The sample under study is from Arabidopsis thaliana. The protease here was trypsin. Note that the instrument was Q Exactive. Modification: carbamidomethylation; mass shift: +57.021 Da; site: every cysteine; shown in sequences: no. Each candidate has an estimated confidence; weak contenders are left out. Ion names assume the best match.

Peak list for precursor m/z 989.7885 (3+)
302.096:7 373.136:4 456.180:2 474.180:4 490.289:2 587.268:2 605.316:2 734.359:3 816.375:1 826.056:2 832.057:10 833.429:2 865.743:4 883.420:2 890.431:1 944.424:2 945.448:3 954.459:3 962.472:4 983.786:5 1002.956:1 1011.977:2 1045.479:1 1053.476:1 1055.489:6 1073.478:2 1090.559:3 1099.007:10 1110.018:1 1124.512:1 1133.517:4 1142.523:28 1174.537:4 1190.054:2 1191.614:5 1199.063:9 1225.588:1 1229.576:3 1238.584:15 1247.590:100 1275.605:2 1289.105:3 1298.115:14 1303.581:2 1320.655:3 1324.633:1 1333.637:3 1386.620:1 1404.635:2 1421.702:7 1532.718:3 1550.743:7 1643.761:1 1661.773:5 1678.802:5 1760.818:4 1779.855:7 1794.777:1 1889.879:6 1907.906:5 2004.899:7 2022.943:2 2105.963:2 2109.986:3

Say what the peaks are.
- 490.289: y4
- 605.316: y5
- 734.359: y6
- 833.429: y7
- 962.472: y8
- 1090.559: y9
- 1191.614: y10
- 1320.655: y11
- 1421.702: y12
- 1550.743: y13
- 1678.802: y14
- 1779.855: y15
- 890.431: y15^2
- 1907.906: y16
- 954.459: y16^2
- 2022.943: y17
- 1011.977: y17^2
- 2109.986: y18
- 1055.489: y18^2
- 1099.007: y19^2
- 1142.523: y20^2
- 1199.063: y21^2
- 1247.590: y22^2
- 1298.115: y23^2
- 1333.637: y24^2
- 302.096: b3
- 373.136: b4
- 474.180: b5
- 945.448: y8-NH3
- 1661.773: y14-NH3
- 1133.517: y20-H2O^2
- 1190.054: y21-H2O^2
- 1238.584: y22-H2O^2
- 1289.105: y23-H2O^2
- 1324.633: y24-H2O^2
- 983.786: prec-H2O^3
- 587.268: int(PLSSSD)

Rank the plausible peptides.
DDAATPLSSSDQTQETETKEVEDTIEK
Conf.: 0.99